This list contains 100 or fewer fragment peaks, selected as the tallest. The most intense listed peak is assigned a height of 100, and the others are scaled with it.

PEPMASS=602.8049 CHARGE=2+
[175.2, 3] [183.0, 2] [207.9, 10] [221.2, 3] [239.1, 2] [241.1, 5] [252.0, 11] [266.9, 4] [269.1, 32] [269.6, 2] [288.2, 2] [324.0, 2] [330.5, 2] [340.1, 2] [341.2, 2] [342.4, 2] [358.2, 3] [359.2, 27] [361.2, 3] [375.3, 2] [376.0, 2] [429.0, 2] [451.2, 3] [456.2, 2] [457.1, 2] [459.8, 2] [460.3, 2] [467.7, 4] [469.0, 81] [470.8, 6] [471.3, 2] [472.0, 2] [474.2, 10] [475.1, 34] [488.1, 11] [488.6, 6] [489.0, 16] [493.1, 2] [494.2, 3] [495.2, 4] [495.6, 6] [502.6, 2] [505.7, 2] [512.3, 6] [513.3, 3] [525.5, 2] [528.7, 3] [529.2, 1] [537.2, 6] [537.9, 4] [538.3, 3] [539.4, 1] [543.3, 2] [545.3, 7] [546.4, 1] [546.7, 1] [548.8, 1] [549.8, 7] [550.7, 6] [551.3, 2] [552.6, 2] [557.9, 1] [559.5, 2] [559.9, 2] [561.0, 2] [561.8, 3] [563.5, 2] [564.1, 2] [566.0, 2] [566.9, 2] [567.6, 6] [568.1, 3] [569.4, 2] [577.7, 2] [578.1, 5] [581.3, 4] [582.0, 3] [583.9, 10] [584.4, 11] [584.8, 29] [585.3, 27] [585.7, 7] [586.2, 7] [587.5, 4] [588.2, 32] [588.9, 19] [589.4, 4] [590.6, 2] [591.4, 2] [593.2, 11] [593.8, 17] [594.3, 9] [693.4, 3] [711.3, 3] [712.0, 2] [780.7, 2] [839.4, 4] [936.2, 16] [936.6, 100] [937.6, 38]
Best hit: MHPQAQHSLR (confidence 0.99)
Mods: none
Chemical formula: C50H81N19O14S
Bond coverage: 5 of 9
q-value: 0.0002
Observed mass: 1203.595 Da
Peak annotations: 175.2: y1, 241.1: a2, 252.0: b2-NH3, 269.1: b2, 358.2: y3-NH3, 469.0: y8++, 494.2: b4, 495.2: y4-NH3, 512.3: y4, 513.3: y4 iso1, 593.8: prec-H2O++, 711.3: y6, 839.4: y7, 936.6: y8, 937.6: y8 iso1

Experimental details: Source organism: Arabidopsis thaliana. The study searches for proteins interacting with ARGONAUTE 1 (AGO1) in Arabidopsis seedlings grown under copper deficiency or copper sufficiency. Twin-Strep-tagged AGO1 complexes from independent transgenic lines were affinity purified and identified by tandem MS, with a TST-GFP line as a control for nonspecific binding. Sample conditions: strain: Col-0; material: seedlings; time: 12 days growth; extract: Strep-Tactin affinity purification of TST-AGO1 complexes. The protein sample was treated with trypsin for digestion. Setup: Orbitrap Fusion, CID. Fragment m/z values are accurate only to about 0.5.